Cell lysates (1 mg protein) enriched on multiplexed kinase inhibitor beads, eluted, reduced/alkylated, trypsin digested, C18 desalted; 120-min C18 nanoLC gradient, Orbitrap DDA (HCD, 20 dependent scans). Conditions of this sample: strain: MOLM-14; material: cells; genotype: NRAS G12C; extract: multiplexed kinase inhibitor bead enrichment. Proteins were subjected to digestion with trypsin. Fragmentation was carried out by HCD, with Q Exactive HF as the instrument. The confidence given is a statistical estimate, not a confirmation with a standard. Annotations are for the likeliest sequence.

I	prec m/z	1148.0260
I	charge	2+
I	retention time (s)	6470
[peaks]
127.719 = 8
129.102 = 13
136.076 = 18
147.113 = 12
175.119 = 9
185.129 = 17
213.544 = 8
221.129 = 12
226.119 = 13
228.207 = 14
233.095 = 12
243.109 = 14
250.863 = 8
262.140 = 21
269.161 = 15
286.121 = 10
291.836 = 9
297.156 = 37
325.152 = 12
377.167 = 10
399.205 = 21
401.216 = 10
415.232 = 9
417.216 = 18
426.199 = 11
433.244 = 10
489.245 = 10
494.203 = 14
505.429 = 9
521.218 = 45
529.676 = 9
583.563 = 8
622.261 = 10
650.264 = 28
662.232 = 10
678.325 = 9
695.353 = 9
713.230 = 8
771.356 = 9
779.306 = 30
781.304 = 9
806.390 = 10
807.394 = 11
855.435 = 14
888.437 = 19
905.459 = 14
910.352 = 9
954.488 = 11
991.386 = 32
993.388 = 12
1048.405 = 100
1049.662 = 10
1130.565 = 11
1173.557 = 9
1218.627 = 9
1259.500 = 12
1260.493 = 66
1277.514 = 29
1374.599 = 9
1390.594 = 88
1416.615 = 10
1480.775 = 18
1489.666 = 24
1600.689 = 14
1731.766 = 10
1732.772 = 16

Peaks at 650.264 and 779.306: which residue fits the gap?
The spacing of 129.042 matches glutamate (E), whose residue mass is 129.043.

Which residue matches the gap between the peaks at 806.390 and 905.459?
The distance between the peaks is 99.069, which fits the residue mass of valine (V), 99.068.

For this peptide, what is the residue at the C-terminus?
Lysine, K.

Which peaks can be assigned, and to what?
mz,ion
147.11,y1
262.14,y2
377.17,y3
521.22,y5
650.26,y6
779.31,y7
991.39,y9
1048.41,y10
1277.51,y12
1390.59,y13
1489.67,y14
1731.77,y16
185.13,b2
417.22,b4
678.33,b6
806.39,b7
905.46,b8
129.10,y1-H2O
1259.50,y12-H2O
1260.49,y12-NH3
1600.69,y15-NH3
399.21,b4-H2O
888.44,b8-NH3
233.10,int(MT)
243.11,int(NQ)
489.25,int(FNQV)
494.20,int(MTFN)
807.39,b7 M+1
1732.77,y16 M+1

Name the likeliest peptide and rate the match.
LAMTFNQVIQTGPDEEGSDDK, probability 99%

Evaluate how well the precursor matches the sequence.
With a calculated m/z of 1148.0259, the error comes to +0.1 ppm.

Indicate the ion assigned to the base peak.
For m/z 1048.405, the assignment is y10: the last 10 residues (GPDEEGSDDK), charge 1+.

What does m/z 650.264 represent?
m/z: 650.264 | Ion: y6 | Description: the last 6 residues (EGSDDK), charge 1+

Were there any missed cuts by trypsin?
Zero.